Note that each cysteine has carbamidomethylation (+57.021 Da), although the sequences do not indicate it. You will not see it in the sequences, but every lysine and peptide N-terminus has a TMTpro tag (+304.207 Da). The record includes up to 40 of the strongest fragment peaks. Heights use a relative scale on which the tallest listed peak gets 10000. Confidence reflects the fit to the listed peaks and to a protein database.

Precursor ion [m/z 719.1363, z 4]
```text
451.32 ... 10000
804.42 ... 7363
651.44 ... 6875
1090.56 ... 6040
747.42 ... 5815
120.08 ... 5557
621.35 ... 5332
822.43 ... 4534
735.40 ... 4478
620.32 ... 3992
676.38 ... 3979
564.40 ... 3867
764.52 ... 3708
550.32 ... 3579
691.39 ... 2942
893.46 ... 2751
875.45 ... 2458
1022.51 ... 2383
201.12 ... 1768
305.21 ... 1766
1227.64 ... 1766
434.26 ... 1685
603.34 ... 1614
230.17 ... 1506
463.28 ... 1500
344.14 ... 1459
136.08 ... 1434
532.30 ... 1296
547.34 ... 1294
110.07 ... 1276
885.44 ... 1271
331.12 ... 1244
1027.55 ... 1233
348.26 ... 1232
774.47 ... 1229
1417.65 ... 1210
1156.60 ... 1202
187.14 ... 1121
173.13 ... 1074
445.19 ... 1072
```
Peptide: SASANSAETGGDTVTLDDILSLK
How sure: 99%
Alternatives: nothing close
Formula: C109[13C]14H207N27[15N]4O46 | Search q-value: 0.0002 | Protein match: Transcription factor 20 (Tcf20, A0A8I5YBI4) | Location: 1399-1421 | Protein's organism: Rattus norvegicus | Measured neutral mass: 2872.516 Da | Order not fixed by the main ion series: S1-A2, T9-I19
Fragment matches:
```text
451.32 ... 10000 <y1>
804.42 ... 7363 <b6-H2O>
651.44 ... 6875 <y3>
1090.56 ... 6040 <unknown>
747.42 ... 5815 <unknown>
120.08 ... 5557 <unknown>
621.35 ... 5332 <b4>
822.43 ... 4534 <b6>
735.40 ... 4478 <b5>
620.32 ... 3992 <unknown>
676.38 ... 3979 <unknown>
564.40 ... 3867 <y2>
764.52 ... 3708 <y4>
550.32 ... 3579 <b3>
691.39 ... 2942 <unknown>
893.46 ... 2751 <b7>
875.45 ... 2458 <b7-H2O>
1022.51 ... 2383 <b8>
201.12 ... 1768 <TV internal>
305.21 ... 1766 <tag ion>
1227.64 ... 1766 <unknown>
434.26 ... 1685 <unknown>
603.34 ... 1614 <b4-H2O>
230.17 ... 1506 <unknown>
463.28 ... 1500 <b2>
344.14 ... 1459 <LDD internal>
136.08 ... 1434 <unknown>
532.30 ... 1296 <b3-H2O>
547.34 ... 1294 <unknown>
110.07 ... 1276 <unknown>
885.44 ... 1271 <unknown>
331.12 ... 1244 <TGGD internal>
1027.55 ... 1233 <unknown>
348.26 ... 1232 <unknown>
774.47 ... 1229 <unknown>
1417.65 ... 1210 <unknown>
1156.60 ... 1202 <unknown>
187.14 ... 1121 <unknown>
173.13 ... 1074 <TV-CO internal>
445.19 ... 1072 <TLDD internal>
```

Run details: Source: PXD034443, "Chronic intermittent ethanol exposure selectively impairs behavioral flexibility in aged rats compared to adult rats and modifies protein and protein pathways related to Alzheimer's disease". Species of origin: Rattus norvegicus. Digested with trypsin. MS instrument: Q Exactive HF.